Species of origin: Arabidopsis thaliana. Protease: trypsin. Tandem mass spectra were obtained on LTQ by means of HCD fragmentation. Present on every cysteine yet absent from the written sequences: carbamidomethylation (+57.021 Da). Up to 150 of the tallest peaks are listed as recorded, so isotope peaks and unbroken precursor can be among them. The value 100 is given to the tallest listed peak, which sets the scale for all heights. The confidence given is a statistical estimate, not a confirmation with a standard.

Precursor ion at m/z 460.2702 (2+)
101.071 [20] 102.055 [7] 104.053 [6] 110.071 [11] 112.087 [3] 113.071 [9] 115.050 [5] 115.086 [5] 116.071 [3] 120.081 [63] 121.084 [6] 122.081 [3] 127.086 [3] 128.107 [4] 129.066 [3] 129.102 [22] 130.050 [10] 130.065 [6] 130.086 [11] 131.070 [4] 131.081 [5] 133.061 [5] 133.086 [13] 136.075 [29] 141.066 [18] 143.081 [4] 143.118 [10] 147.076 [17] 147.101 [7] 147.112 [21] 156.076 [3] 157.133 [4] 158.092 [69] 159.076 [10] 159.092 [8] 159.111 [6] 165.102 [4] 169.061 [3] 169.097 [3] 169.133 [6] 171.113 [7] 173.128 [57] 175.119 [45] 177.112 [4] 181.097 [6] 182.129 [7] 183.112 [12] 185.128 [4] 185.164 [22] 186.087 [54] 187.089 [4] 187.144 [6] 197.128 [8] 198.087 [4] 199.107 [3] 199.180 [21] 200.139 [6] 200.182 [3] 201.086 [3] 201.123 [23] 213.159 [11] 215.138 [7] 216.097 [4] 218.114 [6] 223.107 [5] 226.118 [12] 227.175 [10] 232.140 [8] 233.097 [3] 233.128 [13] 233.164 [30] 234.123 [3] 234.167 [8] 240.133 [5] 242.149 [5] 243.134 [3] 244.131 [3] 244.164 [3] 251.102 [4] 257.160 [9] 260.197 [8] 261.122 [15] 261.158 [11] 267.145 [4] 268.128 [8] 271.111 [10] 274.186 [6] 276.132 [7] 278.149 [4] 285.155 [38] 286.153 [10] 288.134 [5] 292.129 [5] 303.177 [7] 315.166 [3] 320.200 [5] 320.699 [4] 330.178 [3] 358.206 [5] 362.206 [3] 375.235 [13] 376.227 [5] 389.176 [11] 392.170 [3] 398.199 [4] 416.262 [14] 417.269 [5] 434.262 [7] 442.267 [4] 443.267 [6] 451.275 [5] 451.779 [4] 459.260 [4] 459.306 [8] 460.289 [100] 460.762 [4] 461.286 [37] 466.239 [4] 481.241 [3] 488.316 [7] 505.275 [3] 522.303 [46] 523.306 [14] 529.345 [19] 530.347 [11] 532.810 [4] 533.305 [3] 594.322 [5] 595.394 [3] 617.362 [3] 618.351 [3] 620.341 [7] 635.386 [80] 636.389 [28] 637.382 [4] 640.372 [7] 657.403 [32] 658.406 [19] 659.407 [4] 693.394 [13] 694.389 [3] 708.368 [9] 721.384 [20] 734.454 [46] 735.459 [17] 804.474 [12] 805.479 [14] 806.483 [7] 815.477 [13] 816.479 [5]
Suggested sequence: NAVLFTVR (0.99)
PTMs: none
Calculated monoisotopic mass: 918.5287 Da
Matched intensity: 32%
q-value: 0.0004
Precursor neutral mass: 918.526 Da
Cleavage: one end was not made by the enzyme
Stretches of unproven order: N1-A2
Peak assignments: 112.087 [immonium R-NH3], 120.081 [immonium F], 121.084 [immonium F 13C], 158.092 [a2+], 169.061 [b2-NH3+], 175.119 [y1+], 186.087 [b2+], 187.089 [b2+ 13C], 257.160 [a3+], 267.145 [b3-H2O+], 268.128 [b3-NH3+], 274.186 [y2+], 285.155 [b3+], 358.206 [y3-NH3+], 362.206 [internal LFT], 375.235 [y3+], 505.275 [y4-NH3+], 522.303 [y4+], 523.306 [y4+ 13C], 635.386 [y5+], 636.389 [y5+ 13C], 734.454 [y6+], 735.459 [y6+ 13C]